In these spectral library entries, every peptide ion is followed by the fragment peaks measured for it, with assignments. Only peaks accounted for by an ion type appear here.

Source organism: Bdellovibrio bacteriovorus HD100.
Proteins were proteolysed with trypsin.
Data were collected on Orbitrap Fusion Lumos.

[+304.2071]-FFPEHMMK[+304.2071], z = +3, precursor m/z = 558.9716
110.071/79 [immonium H], 227.102/4 [int PE]
241.112/4 [int HM-CO], 267.108/3 [int EH]
269.106/7 [int HM], 305.213/11 [whole tag]
346.151/3 [int PEH-H2O], 364.160/6 [int PEH]
424.286/9 [a1], 425.733/17 [y4++]
451.319/37 [y1], 452.283/54 [b1]
481.755/42 [b5++], 538.781/6 [y6++]
547.275/6 [b6++], 571.354/13 [a2]
582.359/74 [y2], 599.350/88 [b2]
612.314/4 [y7++], 696.401/4 [b3]
713.399/54 [y3], 797.450/19 [a4]
825.445/100 [b4], 850.460/9 [y4]
934.510/3 [a5], 962.503/8 [b5]
1076.552/8 [y6], 1093.541/2 [b6]
Certainty: 0.99

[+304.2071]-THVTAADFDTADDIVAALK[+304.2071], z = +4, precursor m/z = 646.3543
242.149/9 [int VAA], 321.698/8 [b3++]
407.739/8 [b5++], 443.258/9 [b6++]
451.319/100 [y1], 500.770/22 [b7++]
564.400/49 [y2], 574.304/16 [b8++]
631.819/38 [b9++], 632.320/40 [b9++ isotope]
635.440/23 [y3], 673.335/18 [b10-H2O++]
682.343/19 [b10++], 682.844/21 [b10++ isotope]
706.476/23 [y4], 708.856/12 [b11-H2O++]
814.471/14 [b5], 832.886/49 [b13++]
1000.535/11 [b7]
Certainty: 0.99

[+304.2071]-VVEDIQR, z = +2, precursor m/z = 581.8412
175.119/30 [y1], 242.150/4 [int IQ]
245.077/2 [int ED], 286.151/12 [y2-NH3]
303.176/7 [y2], 305.214/9 [whole tag]
344.145/6 [int VED], 376.288/8 [a1]
399.234/3 [y3-NH3], 404.282/25 [b1]
416.261/100 [y3], 503.352/14 [b2]
514.261/7 [y4-NH3], 531.287/23 [y4]
572.839/2 [prec-H2O++], 573.327/3 [prec-NH3++]
632.392/13 [b3], 660.330/4 [y5]
747.420/78 [b4], 759.399/16 [y6]
832.506/2 [a5], 860.503/17 [b5]
988.563/3 [b6]
Certainty: 0.95

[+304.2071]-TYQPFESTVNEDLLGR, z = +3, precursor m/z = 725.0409
120.081/2 [immonium F], 136.075/7 [immonium Y]
175.118/3 [y1], 217.133/21 [int PF-CO]
232.140/6 [y2], 245.128/10 [int PF]
277.118/2 [int FE], 328.197/2 [y3-NH3]
345.224/3 [y3], 359.120/4 [int NED]
374.170/15 [int PFE], 406.262/20 [b1]
458.308/16 [y4], 472.202/2 [int NEDL]
541.330/3 [a2], 551.314/2 [b2-H2O]
569.324/32 [b2], 573.334/10 [y5]
669.388/14 [a3], 680.355/2 [b3-NH3]
684.369/2 [y6-H2O], 697.383/100 [b3]
702.378/7 [y6], 794.435/2 [b4]
799.391/3 [y7-NH3], 816.419/37 [y7]
913.507/3 [a5], 915.487/16 [y8]
924.481/3 [b5-NH3], 941.498/6 [b5]
1016.538/10 [y9], 1070.547/2 [b6]
1085.559/3 [y10-H2O], 1086.549/2 [y10-NH3]
1103.566/20 [y10], 1214.600/6 [y11-H2O]
1232.611/17 [y11], 1240.614/3 [b8-H2O]
1379.684/4 [y12], 1476.736/4 [y13]
Certainty: 0.99

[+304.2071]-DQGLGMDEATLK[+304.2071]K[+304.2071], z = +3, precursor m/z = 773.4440
245.077/8 [int DE], 305.214/44 [whole tag]
420.241/98 [b1], 442.315/19 [y2++]
451.319/100 [y1], 498.857/32 [y3++]
520.304/7 [a2], 548.300/30 [b2]
549.381/49 [y4++], 584.898/38 [y5++]
605.320/46 [b3], 649.421/42 [y6++]
718.402/63 [b4], 767.444/43 [prec-H2O+++]
775.424/53 [b5], 800.965/39 [y9++]
883.625/30 [y2], 886.016/39 [y11++]
906.469/31 [b6], 934.504/47 [b12++]
941.042/10 [y12-H2O++], 941.534/35 [y12-NH3++]
950.047/43 [y12++], 996.710/22 [y3]
1021.497/68 [b7], 1122.548/10 [a8]
1150.538/32 [b8], 1221.579/29 [b9]
1297.841/13 [y6], 1304.611/11 [b10-H2O]
1322.625/22 [b10], 1417.703/12 [b11-H2O]
1435.693/10 [b11], 1600.926/15 [y9]
Certainty: 0.99

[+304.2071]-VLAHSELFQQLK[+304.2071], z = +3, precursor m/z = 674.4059
305.214/29 [whole tag], 363.234/40 [b4++]
376.288/5 [a1], 397.745/30 [b5-H2O++]
406.750/44 [b5++], 451.319/100 [y1]
462.266/58 [b6-H2O++], 471.272/93 [b6++]
517.366/19 [b2], 527.813/56 [b7++]
564.403/37 [y2], 588.403/59 [b3]
601.348/9 [b8++], 665.376/9 [b9++]
665.878/12 [b9++ isotope], 692.460/20 [y3]
697.466/7 [a4], 725.468/9 [b4]
729.407/3 [b10++], 802.505/4 [y4-H2O]
803.498/12 [y4-NH3], 812.488/3 [b5]
820.521/15 [y4], 923.524/4 [b6-H2O]
941.538/9 [b6], 967.584/9 [y5]
968.584/11 [y5 isotope], 1080.677/4 [y6]
1201.689/3 [b8]
Certainty: 0.99